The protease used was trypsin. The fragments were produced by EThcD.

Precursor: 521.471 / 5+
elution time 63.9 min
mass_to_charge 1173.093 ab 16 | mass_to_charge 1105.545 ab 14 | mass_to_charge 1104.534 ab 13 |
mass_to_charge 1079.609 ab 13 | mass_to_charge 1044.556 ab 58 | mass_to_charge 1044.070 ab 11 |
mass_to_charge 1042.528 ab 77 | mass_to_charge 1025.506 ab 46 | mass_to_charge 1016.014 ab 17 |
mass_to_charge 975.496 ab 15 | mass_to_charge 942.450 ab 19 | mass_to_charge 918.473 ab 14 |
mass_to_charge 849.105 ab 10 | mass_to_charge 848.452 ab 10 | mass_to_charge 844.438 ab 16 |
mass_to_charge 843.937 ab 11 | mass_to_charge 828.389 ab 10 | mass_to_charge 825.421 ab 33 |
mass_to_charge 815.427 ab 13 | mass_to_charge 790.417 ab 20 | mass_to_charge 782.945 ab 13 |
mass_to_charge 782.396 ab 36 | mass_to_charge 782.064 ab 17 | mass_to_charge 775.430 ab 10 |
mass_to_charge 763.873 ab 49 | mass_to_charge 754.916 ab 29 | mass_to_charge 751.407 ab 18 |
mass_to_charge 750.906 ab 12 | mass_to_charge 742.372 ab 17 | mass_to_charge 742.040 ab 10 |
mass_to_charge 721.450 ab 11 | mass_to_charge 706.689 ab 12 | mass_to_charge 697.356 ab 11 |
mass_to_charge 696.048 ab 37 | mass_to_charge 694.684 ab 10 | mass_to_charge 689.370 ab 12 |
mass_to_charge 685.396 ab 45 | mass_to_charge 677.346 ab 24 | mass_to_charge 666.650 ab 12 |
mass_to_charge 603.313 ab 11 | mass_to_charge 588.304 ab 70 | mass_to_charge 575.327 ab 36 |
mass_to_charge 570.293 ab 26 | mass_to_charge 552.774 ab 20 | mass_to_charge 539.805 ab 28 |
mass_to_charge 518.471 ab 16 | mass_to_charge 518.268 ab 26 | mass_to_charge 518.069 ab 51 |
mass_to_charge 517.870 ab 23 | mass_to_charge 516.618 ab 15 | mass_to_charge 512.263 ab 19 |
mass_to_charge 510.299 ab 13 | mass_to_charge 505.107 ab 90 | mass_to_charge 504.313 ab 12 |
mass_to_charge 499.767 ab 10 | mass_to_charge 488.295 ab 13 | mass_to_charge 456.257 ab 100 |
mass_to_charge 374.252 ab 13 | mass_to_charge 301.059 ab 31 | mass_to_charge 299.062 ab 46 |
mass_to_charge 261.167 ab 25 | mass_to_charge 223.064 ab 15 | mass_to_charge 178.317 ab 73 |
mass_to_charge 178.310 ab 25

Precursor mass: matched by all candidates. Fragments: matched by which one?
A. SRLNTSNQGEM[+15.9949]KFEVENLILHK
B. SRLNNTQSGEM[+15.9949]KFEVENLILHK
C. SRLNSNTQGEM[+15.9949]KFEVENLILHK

SRLNSNTQGEM[+15.9949]KFEVENLILHK, candidate C. Count of matched b, y, c and z ions: 21 for A, 20 for B and 24 for C.

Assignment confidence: 99%
Fragment ions:
261.167 c(2)
374.252 c(3)
488.295 c(4)
517.870 parent-H2O(5+)
518.069 parent-NH3(5+)
518.268 parent-NH3(5+) 13C
518.471 parent-NH3(5+) 13C2
539.805 z(9)(2+)
552.774 c(10)(2+)
575.327 c(5)
666.650 c(17)(3+)
677.346 z(17)(3+)
685.396 y(11)(2+)
689.370 c(6)
721.450 z(6)
742.040 c(19)(3+)
742.372 c(19)(3+) 13C
750.906 z(12)(2+)
751.407 z(12)(2+) 13C
763.873 c(13)(2+)
782.064 z(20)(3+)
782.396 z(20)(3+) 13C
790.417 c(7)
815.427 z(13)(2+)
825.421 c(21)(3+)
828.389 c(14)(2+)
843.937 z(14)(2+)
844.438 z(14)(2+) 13C
918.473 c(8)
942.450 c(16)(2+)
975.496 c(9)
1079.609 z(9)+H
1104.534 c(10)
1105.545 c(10) 13C